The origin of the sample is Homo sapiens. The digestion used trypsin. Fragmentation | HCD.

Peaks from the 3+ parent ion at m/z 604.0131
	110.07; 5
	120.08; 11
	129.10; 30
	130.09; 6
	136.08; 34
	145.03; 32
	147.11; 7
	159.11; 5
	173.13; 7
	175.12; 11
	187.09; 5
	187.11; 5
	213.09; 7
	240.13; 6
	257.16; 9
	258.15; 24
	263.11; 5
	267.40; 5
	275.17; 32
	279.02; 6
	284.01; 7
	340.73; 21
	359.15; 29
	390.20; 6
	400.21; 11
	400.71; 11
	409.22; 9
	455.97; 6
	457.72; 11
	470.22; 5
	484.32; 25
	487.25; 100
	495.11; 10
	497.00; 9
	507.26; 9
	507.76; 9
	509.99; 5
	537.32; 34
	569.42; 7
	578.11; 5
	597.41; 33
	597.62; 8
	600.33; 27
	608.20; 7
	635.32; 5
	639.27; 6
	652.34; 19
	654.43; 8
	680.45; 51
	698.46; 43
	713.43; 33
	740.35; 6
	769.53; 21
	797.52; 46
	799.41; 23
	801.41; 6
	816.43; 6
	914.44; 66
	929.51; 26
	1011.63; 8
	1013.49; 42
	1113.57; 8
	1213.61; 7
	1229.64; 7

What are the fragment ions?
| m/z | ion |
|---|---|
| 120.08 | imm F |
| 175.12 | y1 |
| 340.73 | b6-H2O++ |
| 400.21 | y6++ |
| 400.71 | y6++ 13C |
| 409.22 | y3 |
| 457.72 | y7++ |
| 484.32 | b4 |
| 507.26 | y8++ |
| 507.76 | y8++ 13C |
| 537.32 | y4 |
| 597.41 | b5 |
| 635.32 | y5-NH3 |
| 652.34 | y5 |
| 680.45 | b6-H2O |
| 698.46 | b6 |
| 769.53 | a7 |
| 797.52 | b7 |
| 799.41 | y6 |
| 914.44 | y7 |
| 1011.63 | b9 |
| 1013.49 | y8 |
| 1213.61 | y10 |

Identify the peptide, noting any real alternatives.
RTLLLTVVDFDKFSR [confident]

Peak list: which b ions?
b4, b5, b6, b7 and b9.

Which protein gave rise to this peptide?
Synaptotagmin-17 (SYT17, Q9BSW7), residues 272 to 286.

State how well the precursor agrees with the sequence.
Theory gives m/z 604.0122; the error is then +1.4 ppm.

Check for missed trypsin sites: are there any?
2 found, after R1 and K12.